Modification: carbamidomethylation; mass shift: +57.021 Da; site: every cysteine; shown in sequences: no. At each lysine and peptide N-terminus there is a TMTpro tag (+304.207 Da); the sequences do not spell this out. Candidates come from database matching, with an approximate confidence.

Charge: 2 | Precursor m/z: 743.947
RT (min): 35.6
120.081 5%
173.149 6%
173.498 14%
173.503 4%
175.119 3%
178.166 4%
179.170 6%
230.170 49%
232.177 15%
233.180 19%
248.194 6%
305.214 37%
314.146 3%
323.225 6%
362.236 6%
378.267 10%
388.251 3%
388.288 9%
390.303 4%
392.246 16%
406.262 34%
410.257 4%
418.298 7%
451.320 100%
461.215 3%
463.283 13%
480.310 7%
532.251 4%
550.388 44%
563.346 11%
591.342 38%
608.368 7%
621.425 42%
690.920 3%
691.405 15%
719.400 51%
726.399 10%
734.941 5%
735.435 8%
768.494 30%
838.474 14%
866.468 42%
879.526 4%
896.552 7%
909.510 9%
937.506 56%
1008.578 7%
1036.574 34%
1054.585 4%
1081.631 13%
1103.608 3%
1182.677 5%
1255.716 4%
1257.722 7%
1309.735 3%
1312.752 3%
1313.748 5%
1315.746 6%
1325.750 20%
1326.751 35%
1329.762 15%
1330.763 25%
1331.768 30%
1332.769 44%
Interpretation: TNAQFAVK
Est. probability: 70%
Could also be: -
Assigned peaks:
- 120.081: Imm-F
- 305.214: intact tag
- 314.146: internal NAQ
- 378.267: a1
- 406.262: b1
- 451.320: y1
- 461.215: internal NAQF
- 550.388: y2
- 563.346: a3
- 591.342: b3
- 621.425: y3
- 691.405: a4
- 719.400: b4
- 734.941: precursor-H2O^2
- 735.435: precursor-NH3^2
- 768.494: y4
- 838.474: a5
- 866.468: b5
- 879.526: y5-NH3
- 896.552: y5
- 909.510: a6
- 937.506: b6
- 1008.578: a7
- 1036.574: b7
- 1081.631: y7

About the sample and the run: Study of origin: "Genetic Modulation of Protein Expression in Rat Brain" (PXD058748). The sample analysed here came from Rattus norvegicus. Sample conditions: material: whole brain. Enzyme used for proteolysis: trypsin. Tandem mass spectra were obtained on Orbitrap Fusion by means of HCD fragmentation.